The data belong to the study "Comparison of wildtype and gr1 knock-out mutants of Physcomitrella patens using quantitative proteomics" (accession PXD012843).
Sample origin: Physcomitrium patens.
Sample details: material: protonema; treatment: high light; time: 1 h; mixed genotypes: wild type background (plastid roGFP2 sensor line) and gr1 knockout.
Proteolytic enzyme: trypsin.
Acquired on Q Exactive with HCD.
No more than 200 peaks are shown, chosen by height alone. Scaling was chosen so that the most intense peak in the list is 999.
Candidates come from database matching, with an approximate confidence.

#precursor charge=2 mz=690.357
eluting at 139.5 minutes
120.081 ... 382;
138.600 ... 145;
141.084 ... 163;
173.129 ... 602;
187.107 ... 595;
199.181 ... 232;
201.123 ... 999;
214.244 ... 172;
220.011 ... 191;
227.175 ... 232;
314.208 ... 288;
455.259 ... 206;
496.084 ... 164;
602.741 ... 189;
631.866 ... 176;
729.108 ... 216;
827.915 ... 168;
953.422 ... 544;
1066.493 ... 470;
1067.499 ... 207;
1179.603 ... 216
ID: SLLLDDTAEQFK (confidence 90%)
Mods: none
Elemental formula: C61H98N14O22
Calculated mass: 1378.6980 Da
Intensity explained: 64%
Backbone bonds with an ion: 3 of 11
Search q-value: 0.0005
From protein: Isovaleryl-CoA dehydrogenase, mitochondrial (LOC112293356, A0A7I4B500)
Position in protein: 68-79
Organism: Physcomitrium patens
Assigned peaks: [(953.422, "y(8)"), (1066.493, "y(9)"), (1179.603, "y(10)"), (201.123, "b(2)"), (314.208, "b(3)"), (173.129, "a(2)"), (199.181, "LL-CO internal"), (227.175, "LL internal"), (120.081, "imm(F)"), (1067.499, "y(9) M+1")]